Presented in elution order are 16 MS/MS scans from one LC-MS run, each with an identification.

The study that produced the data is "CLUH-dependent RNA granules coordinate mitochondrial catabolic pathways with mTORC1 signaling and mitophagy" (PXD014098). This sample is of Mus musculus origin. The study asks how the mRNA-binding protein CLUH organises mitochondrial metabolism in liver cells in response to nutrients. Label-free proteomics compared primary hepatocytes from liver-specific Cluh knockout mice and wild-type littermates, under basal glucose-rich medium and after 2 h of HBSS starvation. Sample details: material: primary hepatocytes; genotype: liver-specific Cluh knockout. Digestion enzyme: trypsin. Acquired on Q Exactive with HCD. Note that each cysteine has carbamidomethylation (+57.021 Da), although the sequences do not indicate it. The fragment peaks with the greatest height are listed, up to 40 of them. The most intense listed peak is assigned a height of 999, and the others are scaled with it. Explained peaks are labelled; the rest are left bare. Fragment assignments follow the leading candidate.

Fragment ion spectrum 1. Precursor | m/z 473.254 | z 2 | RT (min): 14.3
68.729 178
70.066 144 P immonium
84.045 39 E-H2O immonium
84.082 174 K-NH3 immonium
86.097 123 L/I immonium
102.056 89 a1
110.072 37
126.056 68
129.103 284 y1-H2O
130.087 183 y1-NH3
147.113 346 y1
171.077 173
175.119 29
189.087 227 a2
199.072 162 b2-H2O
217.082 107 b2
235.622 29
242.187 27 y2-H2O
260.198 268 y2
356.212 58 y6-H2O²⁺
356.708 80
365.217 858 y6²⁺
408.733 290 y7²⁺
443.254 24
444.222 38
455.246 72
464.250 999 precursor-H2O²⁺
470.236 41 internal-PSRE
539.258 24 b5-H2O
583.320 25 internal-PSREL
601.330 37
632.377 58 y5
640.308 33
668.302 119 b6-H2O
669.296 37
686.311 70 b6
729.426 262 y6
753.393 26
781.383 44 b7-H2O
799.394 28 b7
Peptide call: ESPSRELK
Reliability: confident, 99%
Runners-up: none in contention
Elemental formula: C39H68N12O15
Explained intensity: 85%
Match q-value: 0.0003
Measured neutral mass: 944.493 Da

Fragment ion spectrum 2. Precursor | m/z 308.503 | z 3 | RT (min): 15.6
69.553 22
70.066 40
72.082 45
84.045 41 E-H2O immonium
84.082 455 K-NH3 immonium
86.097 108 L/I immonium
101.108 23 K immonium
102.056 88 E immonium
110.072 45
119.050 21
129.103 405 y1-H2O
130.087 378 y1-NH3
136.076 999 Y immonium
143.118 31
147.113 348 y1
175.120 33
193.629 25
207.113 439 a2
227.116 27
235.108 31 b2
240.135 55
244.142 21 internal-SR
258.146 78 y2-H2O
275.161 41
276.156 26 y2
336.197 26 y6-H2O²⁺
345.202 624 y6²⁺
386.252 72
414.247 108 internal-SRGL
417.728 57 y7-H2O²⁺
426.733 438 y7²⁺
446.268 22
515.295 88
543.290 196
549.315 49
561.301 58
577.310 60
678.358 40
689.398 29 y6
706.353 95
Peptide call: AYSRGLEK
Reliability: confident, 99%
Runners-up: none in contention
Elemental formula: C40H66N12O13
Explained intensity: 82%
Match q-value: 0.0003
Measured neutral mass: 922.487 Da

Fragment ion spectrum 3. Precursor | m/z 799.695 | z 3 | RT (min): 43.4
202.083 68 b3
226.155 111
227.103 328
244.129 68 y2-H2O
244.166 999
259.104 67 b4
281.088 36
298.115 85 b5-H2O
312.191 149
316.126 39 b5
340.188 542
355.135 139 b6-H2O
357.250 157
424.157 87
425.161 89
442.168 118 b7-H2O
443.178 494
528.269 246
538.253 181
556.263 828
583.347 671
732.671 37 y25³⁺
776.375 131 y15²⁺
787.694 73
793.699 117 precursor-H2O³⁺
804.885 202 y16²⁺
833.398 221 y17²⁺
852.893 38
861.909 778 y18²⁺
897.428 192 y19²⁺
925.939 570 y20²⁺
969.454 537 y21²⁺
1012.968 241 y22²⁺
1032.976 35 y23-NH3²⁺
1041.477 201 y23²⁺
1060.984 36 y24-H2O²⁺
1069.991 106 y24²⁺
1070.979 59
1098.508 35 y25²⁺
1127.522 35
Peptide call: SGGGGGSSGAGGGPSCGTSSSRSGLLDK
Reliability: fairly confident, 90%
Runners-up: none in contention
Elemental formula: C91H153N33O41S
Explained intensity: 44%
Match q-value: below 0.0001
Measured neutral mass: 2396.063 Da

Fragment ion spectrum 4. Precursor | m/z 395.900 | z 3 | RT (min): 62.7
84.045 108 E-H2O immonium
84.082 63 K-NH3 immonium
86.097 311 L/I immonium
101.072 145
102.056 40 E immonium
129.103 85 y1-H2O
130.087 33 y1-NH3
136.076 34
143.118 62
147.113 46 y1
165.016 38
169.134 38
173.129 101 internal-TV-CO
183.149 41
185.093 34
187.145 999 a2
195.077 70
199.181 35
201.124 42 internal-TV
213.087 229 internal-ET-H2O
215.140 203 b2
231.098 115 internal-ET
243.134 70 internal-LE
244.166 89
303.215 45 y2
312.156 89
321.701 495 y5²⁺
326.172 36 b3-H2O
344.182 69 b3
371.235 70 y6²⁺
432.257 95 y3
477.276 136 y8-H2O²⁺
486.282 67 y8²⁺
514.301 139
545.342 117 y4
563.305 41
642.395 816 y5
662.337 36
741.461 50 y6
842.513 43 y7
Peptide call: TLETVPLERK
Reliability: confident, 99%
Runners-up: none in contention
Elemental formula: C52H92N14O17
Explained intensity: 83%
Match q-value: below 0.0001
Measured neutral mass: 1184.678 Da

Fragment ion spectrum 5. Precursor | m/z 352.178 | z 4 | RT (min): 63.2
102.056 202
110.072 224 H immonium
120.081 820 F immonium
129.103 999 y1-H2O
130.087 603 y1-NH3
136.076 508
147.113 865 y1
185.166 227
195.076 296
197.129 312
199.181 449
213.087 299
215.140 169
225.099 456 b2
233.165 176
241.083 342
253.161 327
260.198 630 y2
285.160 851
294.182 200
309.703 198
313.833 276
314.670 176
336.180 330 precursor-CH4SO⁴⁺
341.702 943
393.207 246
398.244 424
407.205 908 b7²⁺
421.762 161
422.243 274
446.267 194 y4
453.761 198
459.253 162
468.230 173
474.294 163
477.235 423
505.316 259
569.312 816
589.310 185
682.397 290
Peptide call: SHFGRDLM[+15.9949]ADLK
Reliability: fairly confident, 90%
Runners-up: none in contention
Elemental formula: C60H96N18O19S
Explained intensity: 38%
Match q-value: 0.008
Measured neutral mass: 1404.683 Da

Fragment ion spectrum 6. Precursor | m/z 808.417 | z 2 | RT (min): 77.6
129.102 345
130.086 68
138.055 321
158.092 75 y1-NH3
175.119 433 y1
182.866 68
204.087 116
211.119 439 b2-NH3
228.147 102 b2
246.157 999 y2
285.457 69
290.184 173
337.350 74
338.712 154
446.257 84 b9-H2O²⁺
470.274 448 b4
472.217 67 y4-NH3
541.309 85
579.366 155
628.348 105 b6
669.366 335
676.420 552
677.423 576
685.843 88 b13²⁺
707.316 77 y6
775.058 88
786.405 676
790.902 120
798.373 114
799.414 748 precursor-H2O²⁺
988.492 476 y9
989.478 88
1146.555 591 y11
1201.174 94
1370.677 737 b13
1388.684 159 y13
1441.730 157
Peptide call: ARLEGTPLAMSNEAR
Reliability: fairly confident, 90%
Runners-up: none in contention
Elemental formula: C66H114N22O23S
Explained intensity: 56%
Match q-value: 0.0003
Measured neutral mass: 1614.819 Da

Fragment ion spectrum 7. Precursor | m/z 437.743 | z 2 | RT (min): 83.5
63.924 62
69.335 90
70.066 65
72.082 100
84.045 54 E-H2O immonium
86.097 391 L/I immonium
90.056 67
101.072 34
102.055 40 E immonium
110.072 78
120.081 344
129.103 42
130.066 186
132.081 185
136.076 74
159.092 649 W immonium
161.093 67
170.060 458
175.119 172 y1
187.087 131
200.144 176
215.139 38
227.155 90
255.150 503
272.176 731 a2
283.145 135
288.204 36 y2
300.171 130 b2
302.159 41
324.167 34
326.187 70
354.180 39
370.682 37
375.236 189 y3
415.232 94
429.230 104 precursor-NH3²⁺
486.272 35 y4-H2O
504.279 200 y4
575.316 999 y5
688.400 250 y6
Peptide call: WLAESIR
Reliability: confident, 99%
Runners-up: none in contention
Elemental formula: C40H63N11O11
Explained intensity: 55%
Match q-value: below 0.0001
Measured neutral mass: 873.471 Da

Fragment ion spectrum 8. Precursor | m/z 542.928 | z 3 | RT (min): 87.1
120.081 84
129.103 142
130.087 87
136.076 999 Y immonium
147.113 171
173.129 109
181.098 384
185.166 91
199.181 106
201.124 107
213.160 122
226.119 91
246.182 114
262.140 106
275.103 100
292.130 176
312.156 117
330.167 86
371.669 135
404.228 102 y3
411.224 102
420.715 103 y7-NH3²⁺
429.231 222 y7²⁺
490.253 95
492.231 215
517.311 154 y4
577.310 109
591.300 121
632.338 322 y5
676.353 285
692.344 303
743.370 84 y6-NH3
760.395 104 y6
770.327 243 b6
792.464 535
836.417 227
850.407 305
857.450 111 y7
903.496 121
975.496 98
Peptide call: APDHWYPQDLQTR
Reliability: fairly confident, 90%
Runners-up: none in contention
Elemental formula: C73H103N21O22
Explained intensity: 34%
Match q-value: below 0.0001
Measured neutral mass: 1625.762 Da

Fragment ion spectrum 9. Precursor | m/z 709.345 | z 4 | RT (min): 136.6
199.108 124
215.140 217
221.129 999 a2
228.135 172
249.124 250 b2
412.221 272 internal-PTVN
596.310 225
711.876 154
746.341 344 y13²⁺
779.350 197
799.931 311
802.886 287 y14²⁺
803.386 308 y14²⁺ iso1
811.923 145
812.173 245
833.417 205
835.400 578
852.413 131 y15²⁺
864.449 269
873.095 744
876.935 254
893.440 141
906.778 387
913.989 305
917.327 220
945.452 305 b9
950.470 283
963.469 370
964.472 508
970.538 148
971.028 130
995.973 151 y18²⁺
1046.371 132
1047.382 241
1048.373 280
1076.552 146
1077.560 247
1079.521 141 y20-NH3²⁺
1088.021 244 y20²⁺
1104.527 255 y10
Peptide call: TFPTVNPSTGEVICQVAEGNKEDVDK
Reliability: fairly confident, 90%
Runners-up: none in contention
Elemental formula: C120H192N32O45S
Explained intensity: 33%
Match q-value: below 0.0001
Measured neutral mass: 2833.351 Da

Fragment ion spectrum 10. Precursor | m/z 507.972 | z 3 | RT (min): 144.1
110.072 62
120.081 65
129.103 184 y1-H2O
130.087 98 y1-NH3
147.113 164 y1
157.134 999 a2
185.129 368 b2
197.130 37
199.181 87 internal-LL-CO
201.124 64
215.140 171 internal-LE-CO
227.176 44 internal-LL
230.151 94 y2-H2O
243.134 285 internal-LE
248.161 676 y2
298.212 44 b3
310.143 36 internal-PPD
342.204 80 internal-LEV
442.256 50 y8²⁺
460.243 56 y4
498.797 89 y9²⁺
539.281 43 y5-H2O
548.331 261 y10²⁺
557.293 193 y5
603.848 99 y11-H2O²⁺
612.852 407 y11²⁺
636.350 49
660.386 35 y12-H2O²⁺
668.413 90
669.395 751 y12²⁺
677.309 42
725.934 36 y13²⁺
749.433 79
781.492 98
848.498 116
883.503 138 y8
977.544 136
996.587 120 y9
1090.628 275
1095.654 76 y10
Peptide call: ALLEVLGRLPPDTK
Reliability: confident, 99%
Runners-up: none in contention
Elemental formula: C69H120N18O20
Explained intensity: 84%
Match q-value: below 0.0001
Measured neutral mass: 1520.894 Da

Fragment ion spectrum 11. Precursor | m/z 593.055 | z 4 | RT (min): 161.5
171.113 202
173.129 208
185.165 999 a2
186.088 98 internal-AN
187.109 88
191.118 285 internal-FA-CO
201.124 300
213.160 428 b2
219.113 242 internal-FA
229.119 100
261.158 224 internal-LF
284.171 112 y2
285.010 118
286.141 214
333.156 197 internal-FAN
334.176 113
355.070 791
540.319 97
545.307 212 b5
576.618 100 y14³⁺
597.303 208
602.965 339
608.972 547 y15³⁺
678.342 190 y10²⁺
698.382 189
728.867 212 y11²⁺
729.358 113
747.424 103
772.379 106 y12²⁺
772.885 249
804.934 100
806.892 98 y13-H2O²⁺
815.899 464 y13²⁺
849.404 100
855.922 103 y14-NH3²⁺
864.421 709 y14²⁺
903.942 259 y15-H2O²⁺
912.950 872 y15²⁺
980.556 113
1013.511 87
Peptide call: VLFANPPSSTYEEALRYFHK
Reliability: fairly confident, 90%
Runners-up: none in contention
Elemental formula: C111H161N27O31
Explained intensity: 63%
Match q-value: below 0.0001
Measured neutral mass: 2368.191 Da

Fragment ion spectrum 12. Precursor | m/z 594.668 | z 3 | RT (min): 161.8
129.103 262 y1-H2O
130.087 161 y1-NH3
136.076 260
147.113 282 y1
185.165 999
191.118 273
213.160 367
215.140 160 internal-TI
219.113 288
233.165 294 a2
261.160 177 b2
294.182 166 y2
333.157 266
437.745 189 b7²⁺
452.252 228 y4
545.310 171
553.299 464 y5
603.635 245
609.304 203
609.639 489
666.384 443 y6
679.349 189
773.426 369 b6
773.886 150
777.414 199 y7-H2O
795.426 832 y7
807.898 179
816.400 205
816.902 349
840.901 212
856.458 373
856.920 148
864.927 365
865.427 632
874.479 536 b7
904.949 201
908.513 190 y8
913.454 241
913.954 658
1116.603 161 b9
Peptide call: FLRIQDTIEITGTFK
Reliability: confident, 99%
Runners-up: none in contention
Elemental formula: C82H132N20O24
Explained intensity: 41%
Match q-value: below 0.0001
Measured neutral mass: 1780.982 Da

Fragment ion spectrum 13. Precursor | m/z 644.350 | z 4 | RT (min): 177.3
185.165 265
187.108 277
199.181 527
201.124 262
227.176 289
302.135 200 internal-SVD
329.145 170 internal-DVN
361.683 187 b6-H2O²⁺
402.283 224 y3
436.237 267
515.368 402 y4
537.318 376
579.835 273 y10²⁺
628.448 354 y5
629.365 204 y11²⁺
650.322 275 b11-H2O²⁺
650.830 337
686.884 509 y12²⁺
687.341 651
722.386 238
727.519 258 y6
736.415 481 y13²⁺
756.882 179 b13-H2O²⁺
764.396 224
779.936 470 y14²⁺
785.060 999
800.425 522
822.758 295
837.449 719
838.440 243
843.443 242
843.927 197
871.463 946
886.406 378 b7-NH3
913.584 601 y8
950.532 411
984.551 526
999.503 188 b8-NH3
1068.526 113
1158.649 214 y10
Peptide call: QTIPHYYLSVDVNMGEVLLVRK
Reliability: fairly confident, 90%
Runners-up: none in contention
Elemental formula: C117H188N30O33S
Explained intensity: 38%
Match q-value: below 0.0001
Measured neutral mass: 2573.371 Da

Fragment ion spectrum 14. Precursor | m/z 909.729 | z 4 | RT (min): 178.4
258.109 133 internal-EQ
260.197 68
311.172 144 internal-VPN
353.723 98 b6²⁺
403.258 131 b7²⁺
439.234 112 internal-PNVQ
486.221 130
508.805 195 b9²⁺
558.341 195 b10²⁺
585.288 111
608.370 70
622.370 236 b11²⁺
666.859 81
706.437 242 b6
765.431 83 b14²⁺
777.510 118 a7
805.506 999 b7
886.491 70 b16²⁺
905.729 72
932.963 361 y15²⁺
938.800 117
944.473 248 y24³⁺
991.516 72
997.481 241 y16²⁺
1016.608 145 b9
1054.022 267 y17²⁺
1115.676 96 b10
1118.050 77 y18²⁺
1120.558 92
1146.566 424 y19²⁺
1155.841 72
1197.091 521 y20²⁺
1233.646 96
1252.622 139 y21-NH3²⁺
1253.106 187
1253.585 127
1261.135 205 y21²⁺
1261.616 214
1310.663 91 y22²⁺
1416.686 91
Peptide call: LSRHLVVPNVQTGQLEPLLSRFTEEEEQQMK
Reliability: fairly confident, 90%
Runners-up: none in contention
Elemental formula: C158H259N45O51S
Explained intensity: 78%
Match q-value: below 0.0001
Measured neutral mass: 3634.887 Da

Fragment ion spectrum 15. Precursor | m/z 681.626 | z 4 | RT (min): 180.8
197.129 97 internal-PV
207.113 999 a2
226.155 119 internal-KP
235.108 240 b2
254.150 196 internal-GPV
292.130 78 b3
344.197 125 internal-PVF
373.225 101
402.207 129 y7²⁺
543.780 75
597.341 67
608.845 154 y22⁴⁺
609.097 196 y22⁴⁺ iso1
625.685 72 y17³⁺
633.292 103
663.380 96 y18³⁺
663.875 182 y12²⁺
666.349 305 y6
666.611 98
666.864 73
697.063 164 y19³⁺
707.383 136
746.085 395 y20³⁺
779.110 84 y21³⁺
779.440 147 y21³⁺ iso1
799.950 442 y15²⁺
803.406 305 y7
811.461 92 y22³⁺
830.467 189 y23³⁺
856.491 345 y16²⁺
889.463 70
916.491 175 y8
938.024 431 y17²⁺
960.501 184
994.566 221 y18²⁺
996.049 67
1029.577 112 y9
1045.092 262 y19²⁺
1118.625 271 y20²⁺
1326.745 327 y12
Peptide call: AYGPVFTLYLGSKPTVILHGYEAVK
Reliability: confident, 99%
Runners-up: none in contention
Elemental formula: C131H199N29O34
Explained intensity: 88%
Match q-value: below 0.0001
Measured neutral mass: 2722.475 Da

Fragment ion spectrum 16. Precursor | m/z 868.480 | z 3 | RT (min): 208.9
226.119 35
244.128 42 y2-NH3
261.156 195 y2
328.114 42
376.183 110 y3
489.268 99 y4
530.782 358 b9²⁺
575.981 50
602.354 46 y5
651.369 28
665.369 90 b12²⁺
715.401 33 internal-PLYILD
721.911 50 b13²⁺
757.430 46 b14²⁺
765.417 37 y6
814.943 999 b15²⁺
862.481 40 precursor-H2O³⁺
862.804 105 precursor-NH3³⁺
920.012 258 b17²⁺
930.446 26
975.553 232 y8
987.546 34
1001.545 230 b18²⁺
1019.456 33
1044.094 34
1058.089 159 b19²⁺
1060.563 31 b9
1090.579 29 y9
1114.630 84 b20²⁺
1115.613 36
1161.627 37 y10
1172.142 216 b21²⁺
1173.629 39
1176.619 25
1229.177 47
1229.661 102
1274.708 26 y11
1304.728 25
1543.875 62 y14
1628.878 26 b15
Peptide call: SRLVREGFDVGIIADPLYILDNK
Reliability: confident, 99%
Runners-up: none in contention
Elemental formula: C118H191N31O35
Explained intensity: 87%
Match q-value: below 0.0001
Measured neutral mass: 2602.418 Da